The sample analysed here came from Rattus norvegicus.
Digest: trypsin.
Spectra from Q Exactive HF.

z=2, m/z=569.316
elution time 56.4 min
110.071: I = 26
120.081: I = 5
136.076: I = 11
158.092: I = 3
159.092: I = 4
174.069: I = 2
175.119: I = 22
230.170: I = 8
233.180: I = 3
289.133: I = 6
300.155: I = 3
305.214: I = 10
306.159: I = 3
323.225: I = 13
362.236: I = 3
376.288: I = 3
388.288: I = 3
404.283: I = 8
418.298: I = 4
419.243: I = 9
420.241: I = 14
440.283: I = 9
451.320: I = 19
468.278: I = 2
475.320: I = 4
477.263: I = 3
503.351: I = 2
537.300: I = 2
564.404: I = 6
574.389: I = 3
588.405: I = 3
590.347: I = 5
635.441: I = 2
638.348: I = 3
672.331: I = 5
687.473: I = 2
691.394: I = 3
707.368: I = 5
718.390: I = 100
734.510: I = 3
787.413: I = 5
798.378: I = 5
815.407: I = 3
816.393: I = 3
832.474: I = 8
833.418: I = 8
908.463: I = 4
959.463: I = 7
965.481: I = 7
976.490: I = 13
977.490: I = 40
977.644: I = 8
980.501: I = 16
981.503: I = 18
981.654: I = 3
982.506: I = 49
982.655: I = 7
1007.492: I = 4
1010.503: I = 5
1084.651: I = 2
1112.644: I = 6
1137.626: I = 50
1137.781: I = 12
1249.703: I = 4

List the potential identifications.
[TMTpro]-N[Deamidated]GLEIMR
Assignment confidence: confident

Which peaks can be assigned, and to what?
y1-NH3	158.09
y1	175.12
y2-NH3	289.13
GLE internal	300.16
intact tag	305.21
y2	306.16
y3	419.24
b1	420.24
b2	477.26
b3	590.35
y6	718.39
b5	832.47
p	1137.63

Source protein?
Microtubule-associated protein (Map4, A0A8I5ZRQ1), residues 155 to 161.

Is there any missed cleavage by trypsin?
There are none.